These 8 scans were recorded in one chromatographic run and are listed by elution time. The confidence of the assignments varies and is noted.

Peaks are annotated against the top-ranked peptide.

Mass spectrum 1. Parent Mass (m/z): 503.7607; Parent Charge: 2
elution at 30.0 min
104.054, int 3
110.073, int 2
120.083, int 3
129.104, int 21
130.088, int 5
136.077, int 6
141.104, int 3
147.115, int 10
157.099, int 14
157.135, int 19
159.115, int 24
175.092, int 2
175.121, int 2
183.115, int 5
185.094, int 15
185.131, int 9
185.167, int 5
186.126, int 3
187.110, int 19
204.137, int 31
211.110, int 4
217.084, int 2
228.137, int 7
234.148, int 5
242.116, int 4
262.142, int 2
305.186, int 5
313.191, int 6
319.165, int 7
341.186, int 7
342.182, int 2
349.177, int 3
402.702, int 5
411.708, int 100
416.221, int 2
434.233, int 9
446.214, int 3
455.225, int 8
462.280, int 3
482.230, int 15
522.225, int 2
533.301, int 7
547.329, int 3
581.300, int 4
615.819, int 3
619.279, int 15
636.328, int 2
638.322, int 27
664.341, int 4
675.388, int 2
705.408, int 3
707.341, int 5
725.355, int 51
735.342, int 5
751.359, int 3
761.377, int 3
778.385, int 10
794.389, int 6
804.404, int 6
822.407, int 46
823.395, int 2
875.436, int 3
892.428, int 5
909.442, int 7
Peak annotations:
m/z 147.115: y1 +K
m/z 305.186: y3 +SA
m/z 434.233: y4 +E
m/z 533.301: y5 +V
m/z 664.341: y6 +M
m/z 778.385: y7 +N
m/z 892.428: y8 +N
m/z 228.137: b2 +LN
m/z 342.182: b3 +N
m/z 129.104: y1-18
m/z 130.088: y1-17
m/z 416.221: y4-18
m/z 211.110: b2-17
m/z 104.054: Imm-M
Proposed peptide: LNNMVESAK picked at isotope +1 - strong, 90%
Calculated mass: 1004.4961 Da | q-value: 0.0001 | Protein's organism: Leuconostoc gasicomitatum

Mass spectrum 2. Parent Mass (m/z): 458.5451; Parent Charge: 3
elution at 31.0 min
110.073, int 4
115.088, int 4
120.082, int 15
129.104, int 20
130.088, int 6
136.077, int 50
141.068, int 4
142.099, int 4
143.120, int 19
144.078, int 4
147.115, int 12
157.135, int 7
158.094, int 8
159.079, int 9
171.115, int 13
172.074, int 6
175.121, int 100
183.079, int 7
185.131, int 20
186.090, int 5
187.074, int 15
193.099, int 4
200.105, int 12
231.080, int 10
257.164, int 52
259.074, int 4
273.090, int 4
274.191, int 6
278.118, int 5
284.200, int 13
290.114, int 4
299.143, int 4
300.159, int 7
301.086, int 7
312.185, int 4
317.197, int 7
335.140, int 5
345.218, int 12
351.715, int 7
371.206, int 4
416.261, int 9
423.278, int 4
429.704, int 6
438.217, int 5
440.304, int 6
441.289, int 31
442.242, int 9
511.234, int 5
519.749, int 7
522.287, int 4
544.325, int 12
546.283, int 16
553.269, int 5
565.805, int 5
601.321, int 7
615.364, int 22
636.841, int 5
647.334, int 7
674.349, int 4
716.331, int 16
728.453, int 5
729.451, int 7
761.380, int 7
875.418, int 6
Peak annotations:
m/z 175.121: y1 +R
m/z 312.185: y2 +H
m/z 546.283: y4 +SF
m/z 647.334: y5 +T
m/z 761.380: y6 +N
m/z 875.418: y7 +N
m/z 438.217: y7^2+
m/z 519.749: y8^2+ +Y
m/z 172.074: b2 +NG
m/z 335.140: b3 +Y
m/z 158.094: y1-17
m/z 429.704: y7-17^2+
m/z 511.234: y8-17^2+
m/z 144.078: a2
m/z 110.073: Imm-H
m/z 120.082: Imm-F
m/z 136.077: Imm-Y
Proposed peptide: NGYYNNTSFHR picked at isotope +1 - very strong, 99%
Calculated mass: 1371.5956 Da | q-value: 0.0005

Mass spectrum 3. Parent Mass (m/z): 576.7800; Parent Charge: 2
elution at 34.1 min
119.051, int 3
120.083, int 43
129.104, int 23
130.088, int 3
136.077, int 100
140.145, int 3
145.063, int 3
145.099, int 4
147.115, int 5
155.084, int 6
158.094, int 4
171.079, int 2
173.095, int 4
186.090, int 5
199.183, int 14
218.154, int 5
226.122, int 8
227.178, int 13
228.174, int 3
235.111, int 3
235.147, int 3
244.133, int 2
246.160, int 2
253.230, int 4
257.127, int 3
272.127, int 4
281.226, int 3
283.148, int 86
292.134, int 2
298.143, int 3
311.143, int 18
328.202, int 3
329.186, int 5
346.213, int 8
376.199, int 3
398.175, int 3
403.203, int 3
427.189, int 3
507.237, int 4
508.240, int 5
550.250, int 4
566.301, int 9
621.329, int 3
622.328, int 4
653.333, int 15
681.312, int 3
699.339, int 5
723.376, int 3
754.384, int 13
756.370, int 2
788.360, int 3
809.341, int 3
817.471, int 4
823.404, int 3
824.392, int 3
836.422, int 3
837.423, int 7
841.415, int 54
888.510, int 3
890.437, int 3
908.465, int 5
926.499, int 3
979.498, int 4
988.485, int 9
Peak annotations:
m/z 147.115: y1 +K
m/z 218.154: y2 +A
m/z 346.213: y3 +Q
m/z 566.301: y5 +GY
m/z 653.333: y6 +S
m/z 754.384: y7 +T
m/z 841.415: y8 +S
m/z 988.485: y9 +F
m/z 311.143: b2 +YF
m/z 398.175: b3 +S
m/z 129.104: y1-18
m/z 130.088: y1-17
m/z 328.202: y3-18
m/z 329.186: y3-17
m/z 823.404: y8-18
m/z 824.392: y8-17
m/z 283.148: a2
m/z 145.063: SG internal
m/z 235.111: FS internal
m/z 292.134: YQ internal
m/z 120.083: Imm-F
m/z 136.077: Imm-Y
Proposed peptide: YFSTSGYQAK picked at isotope +1 - very strong, 99%
Calculated mass: 1150.5295 Da | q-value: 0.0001

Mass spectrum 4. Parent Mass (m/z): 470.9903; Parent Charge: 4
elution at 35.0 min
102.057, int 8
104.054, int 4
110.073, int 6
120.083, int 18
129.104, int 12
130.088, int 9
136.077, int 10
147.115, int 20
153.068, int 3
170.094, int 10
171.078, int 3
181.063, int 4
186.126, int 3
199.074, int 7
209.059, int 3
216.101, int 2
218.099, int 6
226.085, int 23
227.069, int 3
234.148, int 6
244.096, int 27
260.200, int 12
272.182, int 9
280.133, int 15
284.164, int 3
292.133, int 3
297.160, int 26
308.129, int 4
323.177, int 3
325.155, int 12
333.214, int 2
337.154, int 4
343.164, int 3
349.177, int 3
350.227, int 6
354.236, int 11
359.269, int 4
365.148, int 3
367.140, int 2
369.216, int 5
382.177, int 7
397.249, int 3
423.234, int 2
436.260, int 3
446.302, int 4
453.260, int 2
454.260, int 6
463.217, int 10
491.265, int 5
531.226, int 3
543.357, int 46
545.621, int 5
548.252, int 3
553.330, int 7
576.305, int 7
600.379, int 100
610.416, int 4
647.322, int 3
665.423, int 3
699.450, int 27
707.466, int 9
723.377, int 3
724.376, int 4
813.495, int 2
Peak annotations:
m/z 147.115: y1 +K
m/z 610.416: y5
m/z 707.466: y6 +P
m/z 354.236: y6^2+
m/z 553.330: y10^2+
m/z 491.265: y13^3+ +DNH
m/z 545.621: y14^3+ +Y
m/z 129.104: y1-18
m/z 130.088: y1-17
m/z 218.099: a2
m/z 102.057: Imm-E
m/z 104.054: Imm-M
m/z 110.073: Imm-H
m/z 136.077: Imm-Y
Proposed peptide: NMYDNHPATEPPRIPK picked at isotope +1 - moderate, 75%

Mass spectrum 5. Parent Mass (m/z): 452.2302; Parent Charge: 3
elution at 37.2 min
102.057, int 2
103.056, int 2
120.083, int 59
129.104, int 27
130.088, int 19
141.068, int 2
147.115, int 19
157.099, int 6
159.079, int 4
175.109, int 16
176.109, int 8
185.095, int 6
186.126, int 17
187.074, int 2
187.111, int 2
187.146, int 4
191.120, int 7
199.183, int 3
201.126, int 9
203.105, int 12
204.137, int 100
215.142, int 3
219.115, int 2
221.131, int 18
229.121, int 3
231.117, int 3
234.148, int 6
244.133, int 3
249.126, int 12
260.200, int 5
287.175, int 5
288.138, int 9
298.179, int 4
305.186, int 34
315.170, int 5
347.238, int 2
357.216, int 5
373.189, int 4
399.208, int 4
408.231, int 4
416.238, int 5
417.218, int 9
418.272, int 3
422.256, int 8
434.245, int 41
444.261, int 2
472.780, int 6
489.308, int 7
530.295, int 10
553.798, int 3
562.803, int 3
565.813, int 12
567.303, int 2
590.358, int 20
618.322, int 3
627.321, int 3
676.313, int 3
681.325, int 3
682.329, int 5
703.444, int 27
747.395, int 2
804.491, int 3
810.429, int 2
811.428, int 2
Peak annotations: no ion series assigned
Proposed peptide: no reliable match

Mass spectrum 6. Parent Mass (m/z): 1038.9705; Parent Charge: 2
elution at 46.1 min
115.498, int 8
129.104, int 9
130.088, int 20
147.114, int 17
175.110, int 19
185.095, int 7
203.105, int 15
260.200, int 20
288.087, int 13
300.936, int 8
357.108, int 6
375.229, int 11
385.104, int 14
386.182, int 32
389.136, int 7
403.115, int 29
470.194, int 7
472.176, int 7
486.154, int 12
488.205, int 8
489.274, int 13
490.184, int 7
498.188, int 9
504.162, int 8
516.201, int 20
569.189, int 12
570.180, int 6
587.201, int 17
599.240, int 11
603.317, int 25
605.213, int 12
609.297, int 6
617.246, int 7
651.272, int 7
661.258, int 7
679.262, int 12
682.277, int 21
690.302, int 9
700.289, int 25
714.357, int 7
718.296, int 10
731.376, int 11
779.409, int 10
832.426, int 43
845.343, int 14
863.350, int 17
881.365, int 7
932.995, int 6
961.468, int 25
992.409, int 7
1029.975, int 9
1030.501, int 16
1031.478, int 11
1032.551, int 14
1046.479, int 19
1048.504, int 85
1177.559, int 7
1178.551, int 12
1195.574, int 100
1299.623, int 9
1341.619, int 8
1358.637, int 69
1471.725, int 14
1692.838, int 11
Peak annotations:
m/z 147.114: y1 +K
m/z 260.200: y2 +L
m/z 375.229: y3 +D
m/z 489.274: y4 +N
m/z 603.317: y5 +N
m/z 731.376: y6 +Q
m/z 832.426: y7 +T
m/z 961.468: y8 +E
m/z 1048.504: y9 +S
m/z 1195.574: y10 +F
m/z 1358.637: y11 +Y
m/z 1471.725: y12 +L
m/z 203.105: b2 +TT
m/z 490.184: b5 +N[+0.9840]GD
m/z 605.213: b6 +D
m/z 718.296: b7 +L
m/z 881.365: b8 +Y
m/z 129.104: y1-18
m/z 130.088: y1-17
m/z 714.357: y6-17
m/z 1030.501: y9-18
m/z 1031.478: y9-17
m/z 1177.559: y10-18
m/z 1178.551: y10-17
m/z 1341.619: y11-17
m/z 185.095: b2-18
m/z 472.176: b5-18
m/z 587.201: b6-18
m/z 700.289: b7-18
m/z 863.350: b8-18
m/z 175.110: a2
m/z 690.302: a7
m/z 288.087: N[+0.9840]GD internal
m/z 389.136: TN[+0.9840]GD internal
m/z 403.115: N[+0.9840]GDD internal
Proposed peptide: TTN[+0.9840]GDDLYFSETQNNDLK picked at isotope +1 - strong, 90%
Calculated mass: 2074.8967 Da

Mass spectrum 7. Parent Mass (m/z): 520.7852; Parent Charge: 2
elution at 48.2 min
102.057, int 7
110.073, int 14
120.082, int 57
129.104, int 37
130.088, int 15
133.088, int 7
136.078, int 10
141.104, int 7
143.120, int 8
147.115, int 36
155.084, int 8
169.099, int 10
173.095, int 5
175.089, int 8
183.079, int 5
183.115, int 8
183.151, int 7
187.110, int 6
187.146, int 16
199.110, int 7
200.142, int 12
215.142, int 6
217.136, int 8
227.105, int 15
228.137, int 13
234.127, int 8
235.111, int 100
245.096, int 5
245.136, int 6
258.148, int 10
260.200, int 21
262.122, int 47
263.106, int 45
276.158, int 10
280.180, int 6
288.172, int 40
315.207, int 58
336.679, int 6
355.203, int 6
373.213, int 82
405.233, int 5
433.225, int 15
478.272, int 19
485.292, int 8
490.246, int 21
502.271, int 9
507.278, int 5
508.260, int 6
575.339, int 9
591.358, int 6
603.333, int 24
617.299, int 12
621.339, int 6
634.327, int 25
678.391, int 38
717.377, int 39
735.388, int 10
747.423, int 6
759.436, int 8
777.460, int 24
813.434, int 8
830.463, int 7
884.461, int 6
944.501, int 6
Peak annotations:
m/z 147.115: y1 +K
m/z 315.207: y3 +PA
m/z 478.272: y4 +Y
m/z 591.358: y5 +I
m/z 678.391: y6 +S
m/z 777.460: y7 +V
m/z 263.106: b2 +DF
m/z 129.104: y1-18
m/z 130.088: y1-17
m/z 200.142: y2-18
m/z 245.096: b2-18
m/z 235.111: a2
m/z 120.082: Imm-F
m/z 136.078: Imm-Y
Proposed peptide: DFVSIYPAK picked at isotope +1 - very strong, 99%
Calculated mass: 1038.5386 Da | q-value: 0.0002 | Protein's organism: Leuconostoc gasicomitatum

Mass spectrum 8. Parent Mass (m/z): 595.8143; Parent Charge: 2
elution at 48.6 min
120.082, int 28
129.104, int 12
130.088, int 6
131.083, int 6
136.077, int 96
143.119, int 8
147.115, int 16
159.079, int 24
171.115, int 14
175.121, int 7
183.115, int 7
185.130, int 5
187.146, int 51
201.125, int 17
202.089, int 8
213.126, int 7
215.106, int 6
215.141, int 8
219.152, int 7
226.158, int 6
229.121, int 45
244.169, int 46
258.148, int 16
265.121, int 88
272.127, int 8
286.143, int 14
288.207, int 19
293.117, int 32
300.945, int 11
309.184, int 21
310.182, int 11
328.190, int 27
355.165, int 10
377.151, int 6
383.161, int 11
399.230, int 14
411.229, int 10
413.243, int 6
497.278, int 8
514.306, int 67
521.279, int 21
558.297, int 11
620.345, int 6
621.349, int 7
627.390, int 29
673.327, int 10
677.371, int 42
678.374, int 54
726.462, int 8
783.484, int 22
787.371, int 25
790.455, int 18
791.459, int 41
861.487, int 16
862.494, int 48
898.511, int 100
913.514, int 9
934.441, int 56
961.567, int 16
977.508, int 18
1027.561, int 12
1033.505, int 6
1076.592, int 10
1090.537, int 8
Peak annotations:
m/z 175.121: y1 +R
m/z 288.207: y2 +L
m/z 514.306: y4 +PE
m/z 627.390: y5 +I
m/z 726.462: y6 +V
m/z 783.484: y7 +G
m/z 898.511: y8 +N[+0.9840]
m/z 1027.561: y9 +E
m/z 293.117: b2 +YE
m/z 497.278: y4-17
m/z 265.121: a2
m/z 272.127: N[+0.9840]GV internal
m/z 136.077: Imm-Y
Proposed peptide: YEN[+0.9840]GVIPELR - very strong, 99%
Calculated mass: 1189.5979 Da | Mass error: +13.5 ppm | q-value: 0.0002

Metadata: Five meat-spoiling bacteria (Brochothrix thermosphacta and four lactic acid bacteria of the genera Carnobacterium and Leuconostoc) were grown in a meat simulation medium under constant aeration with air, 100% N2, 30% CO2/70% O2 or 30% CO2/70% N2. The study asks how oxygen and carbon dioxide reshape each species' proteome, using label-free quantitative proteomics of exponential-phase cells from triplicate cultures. Sample details: material: bacterial cells; medium: meat simulation medium; time: exponential growth phase. Proteins were digested with trypsin. Spectra were acquired by HCD fragmentation; the instrument was Q Exactive HF-X.